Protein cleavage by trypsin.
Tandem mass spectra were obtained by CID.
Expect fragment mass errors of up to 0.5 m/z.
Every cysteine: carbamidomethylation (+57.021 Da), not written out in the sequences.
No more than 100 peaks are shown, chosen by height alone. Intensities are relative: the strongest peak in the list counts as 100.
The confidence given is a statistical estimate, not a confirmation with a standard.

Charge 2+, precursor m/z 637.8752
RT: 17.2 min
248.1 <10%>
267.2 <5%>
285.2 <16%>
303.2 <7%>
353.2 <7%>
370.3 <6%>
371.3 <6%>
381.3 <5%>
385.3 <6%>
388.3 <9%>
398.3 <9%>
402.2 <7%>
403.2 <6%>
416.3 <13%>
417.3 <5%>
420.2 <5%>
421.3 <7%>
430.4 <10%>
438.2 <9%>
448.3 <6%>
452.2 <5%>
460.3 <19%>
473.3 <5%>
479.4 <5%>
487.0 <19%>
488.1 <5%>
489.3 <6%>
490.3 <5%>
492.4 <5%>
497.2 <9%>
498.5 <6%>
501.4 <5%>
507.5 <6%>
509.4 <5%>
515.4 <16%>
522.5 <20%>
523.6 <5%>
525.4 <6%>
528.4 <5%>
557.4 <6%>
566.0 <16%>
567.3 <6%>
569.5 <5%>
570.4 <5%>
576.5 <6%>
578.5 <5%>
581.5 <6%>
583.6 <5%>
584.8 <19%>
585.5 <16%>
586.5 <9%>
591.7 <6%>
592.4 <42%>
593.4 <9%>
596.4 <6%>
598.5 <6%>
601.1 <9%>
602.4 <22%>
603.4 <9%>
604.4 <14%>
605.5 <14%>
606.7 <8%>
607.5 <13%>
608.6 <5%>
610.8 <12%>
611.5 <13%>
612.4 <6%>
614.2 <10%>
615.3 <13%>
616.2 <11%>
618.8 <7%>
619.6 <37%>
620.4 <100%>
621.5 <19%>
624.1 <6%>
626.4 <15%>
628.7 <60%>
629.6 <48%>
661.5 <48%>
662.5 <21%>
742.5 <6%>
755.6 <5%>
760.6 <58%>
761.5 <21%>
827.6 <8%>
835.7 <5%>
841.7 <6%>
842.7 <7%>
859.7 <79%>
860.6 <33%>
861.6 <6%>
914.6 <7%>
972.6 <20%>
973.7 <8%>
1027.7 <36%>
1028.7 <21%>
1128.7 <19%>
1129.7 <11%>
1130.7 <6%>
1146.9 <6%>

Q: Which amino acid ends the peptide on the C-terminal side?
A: K (lysine).

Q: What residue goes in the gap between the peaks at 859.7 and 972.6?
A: The difference is 112.9, which corresponds to leucine or isoleucine (L/I), residue mass 113.1.

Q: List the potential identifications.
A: GSSAIVVGRSITK - 0.99

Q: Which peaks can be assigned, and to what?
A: y2 248.1, y4 448.3, y5 604.4, y6 661.5, y7 760.6, y8 859.7, y9 972.6, y9 2+ 487.0, y10 2+ 522.5, y11 2+ 566.0, b4 303.2, b5 416.3, b6 515.4, b9 827.6, b10 914.6, b11 1027.7, b12 1128.7, y7-H2O 742.5, b4-H2O 285.2, b5-H2O 398.3, b7-H2O 596.4, a5 388.3, y4-H2O or y8 2+ 430.4, precursor-H2O 2+ 628.7, b5 M+1 417.3, y6 M+1 662.5, y7 M+1 761.5, y8 M+1 860.6, y9 M+1 973.7, b11 M+1 1028.7, b12 M+1 1129.7

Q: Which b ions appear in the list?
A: b4, b5, b6, b9, b10, b11 and b12.

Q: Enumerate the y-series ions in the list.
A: y2, y4, y5, y6, y7, y8, y9, y10 and y11.

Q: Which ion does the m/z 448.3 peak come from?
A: m/z 448.3 represents y4, namely the last 4 residues (SITK), charge 1+.